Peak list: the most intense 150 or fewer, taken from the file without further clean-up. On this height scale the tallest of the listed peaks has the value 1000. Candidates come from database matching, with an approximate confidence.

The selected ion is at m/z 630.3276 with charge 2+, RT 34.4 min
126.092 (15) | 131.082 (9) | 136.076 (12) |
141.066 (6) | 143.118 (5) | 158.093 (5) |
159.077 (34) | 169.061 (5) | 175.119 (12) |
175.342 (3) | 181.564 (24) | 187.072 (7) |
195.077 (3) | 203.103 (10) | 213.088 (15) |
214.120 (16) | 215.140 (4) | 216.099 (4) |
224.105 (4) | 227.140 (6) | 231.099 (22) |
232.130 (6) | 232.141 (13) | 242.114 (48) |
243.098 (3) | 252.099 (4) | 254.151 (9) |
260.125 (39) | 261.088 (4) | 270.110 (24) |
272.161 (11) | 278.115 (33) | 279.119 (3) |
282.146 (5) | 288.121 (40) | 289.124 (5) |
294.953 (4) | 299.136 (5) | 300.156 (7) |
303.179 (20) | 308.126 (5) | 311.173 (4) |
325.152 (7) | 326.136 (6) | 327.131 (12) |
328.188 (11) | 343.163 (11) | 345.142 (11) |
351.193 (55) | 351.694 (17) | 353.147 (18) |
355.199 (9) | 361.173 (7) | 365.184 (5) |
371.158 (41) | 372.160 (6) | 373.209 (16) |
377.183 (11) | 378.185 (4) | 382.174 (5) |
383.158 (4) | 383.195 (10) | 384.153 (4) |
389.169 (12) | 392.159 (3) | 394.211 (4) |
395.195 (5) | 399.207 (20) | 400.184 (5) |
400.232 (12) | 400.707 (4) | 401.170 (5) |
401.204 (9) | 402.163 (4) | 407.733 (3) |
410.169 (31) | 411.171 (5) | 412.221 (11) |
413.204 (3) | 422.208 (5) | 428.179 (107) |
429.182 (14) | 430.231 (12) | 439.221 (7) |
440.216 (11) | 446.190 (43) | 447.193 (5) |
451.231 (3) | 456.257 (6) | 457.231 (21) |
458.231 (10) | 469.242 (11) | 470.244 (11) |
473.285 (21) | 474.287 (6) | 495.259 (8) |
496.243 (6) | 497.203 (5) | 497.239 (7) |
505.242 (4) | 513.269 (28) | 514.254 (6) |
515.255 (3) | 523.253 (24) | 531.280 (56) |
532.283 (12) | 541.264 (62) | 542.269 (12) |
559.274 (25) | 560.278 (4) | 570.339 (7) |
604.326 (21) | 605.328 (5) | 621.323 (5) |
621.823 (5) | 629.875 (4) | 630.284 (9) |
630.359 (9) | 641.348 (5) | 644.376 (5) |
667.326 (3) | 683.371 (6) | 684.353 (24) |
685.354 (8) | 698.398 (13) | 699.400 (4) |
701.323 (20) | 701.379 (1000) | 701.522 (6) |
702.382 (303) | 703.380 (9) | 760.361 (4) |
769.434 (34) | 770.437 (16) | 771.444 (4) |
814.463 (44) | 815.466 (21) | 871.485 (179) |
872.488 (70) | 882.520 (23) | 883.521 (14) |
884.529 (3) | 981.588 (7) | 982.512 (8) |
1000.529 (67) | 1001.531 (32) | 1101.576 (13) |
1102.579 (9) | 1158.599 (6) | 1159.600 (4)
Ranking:
#1 TGTEGIPMK(ac)AGR - 0.99
Mass error: +5.3 ppm
Matched intensity: 78%
Backbone bonds with an ion: 11 of 11
Source protein: Acetyl-coenzyme A synthetase 2 (ACS2, P52910)
Observed mass: 1258.641 Da
Peak identities:
| m/z | ion |
|---|---|
| 126.092 | immonium K(ac)-NH3 |
| 131.082 | a2 |
| 141.066 | b2-H2O |
| 143.118 | immonium K(ac) |
| 158.093 | y1-NH3 |
| 159.077 | b2 |
| 169.061 | int. EG-H2O |
| 175.119 | y1 |
| 187.072 | int. EG |
| 203.103 | int. TE-CO |
| 213.088 | int. TE-H2O |
| 231.099 | int. TE |
| 232.130 | a3 |
| 232.141 | y2 |
| 242.114 | b3-H2O |
| 260.125 | b3 |
| 270.110 | int. GTE-H2O |
| 282.146 | int. EGI-H2O |
| 288.121 | int. GTE |
| 289.124 | int. GTE M+1 |
| 300.156 | int. EGI |
| 303.179 | y3 |
| 345.142 | int. GTEG |
| 351.193 | y6++ |
| 351.694 | y6++ M+1 |
| 361.173 | a4 |
| 371.158 | b4-H2O |
| 372.160 | b4-H2O M+1 |
| 389.169 | b4 |
| 399.207 | int. PMK(ac) |
| 401.204 | int. TEGI |
| 407.733 | y7++ |
| 428.179 | b5-H2O |
| 429.182 | b5-H2O M+1 |
| 446.190 | b5 |
| 447.193 | b5 M+1 |
| 456.257 | y4-NH3 |
| 470.244 | int. PMK(ac)A |
| 473.285 | y4 |
| 474.287 | y4 M+1 |
| 531.280 | a6 |
| 532.283 | a6 M+1 |
| 541.264 | b6-H2O |
| 542.269 | b6-H2O M+1 |
| 559.274 | b6 |
| 560.278 | b6 M+1 |
| 604.326 | y5 |
| 605.328 | y5 M+1 |
| 621.323 | precursor-H2O++ |
| 621.823 | precursor-H2O++ M+1 |
| 684.353 | y6-NH3 |
| 685.354 | y6-NH3 M+1 |
| 701.379 | y6 |
| 702.382 | y6 M+1 |
| 703.380 | y6 M+2 |
| 814.463 | y7 |
| 815.466 | y7 M+1 |
| 871.485 | y8 |
| 872.488 | y8 M+1 |
| 982.512 | y9-H2O |
| 1000.529 | y9 |
| 1001.531 | y9 M+1 |
| 1101.576 | y10 |
| 1102.579 | y10 M+1 |
| 1158.599 | y11 |
| 1159.600 | y11 M+1 |

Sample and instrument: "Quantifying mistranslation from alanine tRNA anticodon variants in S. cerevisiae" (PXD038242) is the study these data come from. Taxon: Saccharomyces cerevisiae. Sample conditions: material: cells; medium: medium lacking leucine and uracil. The digest was prepared with trypsin. Fragmentation: HCD; instrument: Orbitrap Eclipse.